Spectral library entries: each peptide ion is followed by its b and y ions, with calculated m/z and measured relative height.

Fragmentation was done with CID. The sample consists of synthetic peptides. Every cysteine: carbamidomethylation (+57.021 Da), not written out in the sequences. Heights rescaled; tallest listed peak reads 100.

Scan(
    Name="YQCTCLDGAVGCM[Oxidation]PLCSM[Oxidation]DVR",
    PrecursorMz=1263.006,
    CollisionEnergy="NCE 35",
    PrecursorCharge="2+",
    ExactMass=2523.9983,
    mz_array=np.array([389.214, 452.160, 536.250, 553.208, 623.282, 650.761, 679.272, 713.238, 764.325, 783.312, 826.322, 896.396, 941.349, 986.906, 993.449, 998.371, 1069.408, 1117.445, 1140.485, 1168.476, 1225.498, 1300.515, 1357.537, 1385.528, 1456.605, 1527.642, 1532.564, 1584.664, 1699.691, 1742.700, 1812.775, 1902.731, 1972.805]),
    intensity_array=np.array([3, 2, 4, 1, 8, 3, 1, 4, 1, 17, 4, 2, 23, 4, 57, 3, 15, 9, 19, 37, 7, 9, 100, 9, 35, 7, 18, 36, 15, 9, 3, 3, 4]),
    annotation=["y3", "b3", "y4", "b4", "y5", "y10++", "y11++", "b5", "y13++", "y6", "b6", "y7", "b7", "y17++", "y8", "b8", "b9", "y19++", "y9", "b10", "b11", "y10", "y11", "b12", "y12", "y13", "b13", "y14", "y15", "b15", "y16", "b16", "y17"]
)

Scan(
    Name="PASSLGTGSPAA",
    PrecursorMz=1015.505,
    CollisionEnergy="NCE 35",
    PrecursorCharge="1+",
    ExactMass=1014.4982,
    mz_array=np.array([343.161, 456.245, 503.246, 513.267, 560.267, 614.314, 671.336, 673.352, 758.368, 847.416, 855.421, 926.458]),
    intensity_array=np.array([6, 9, 11, 6, 51, 11, 9, 29, 100, 20, 9, 51]),
    annotation=["b4", "b5", "y6", "b6", "y7", "b7", "b8", "y8", "b9", "y10", "b10", "b11"]
)

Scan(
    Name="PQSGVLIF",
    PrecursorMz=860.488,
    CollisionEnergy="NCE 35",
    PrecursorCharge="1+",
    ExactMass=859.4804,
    mz_array=np.array([313.151, 370.172, 469.241, 548.344, 582.325, 635.376, 695.409, 763.435]),
    intensity_array=np.array([7, 3, 17, 10, 40, 3, 100, 2]),
    annotation=["b3", "b4", "b5", "y5", "b6", "y6", "b7", "y7"]
)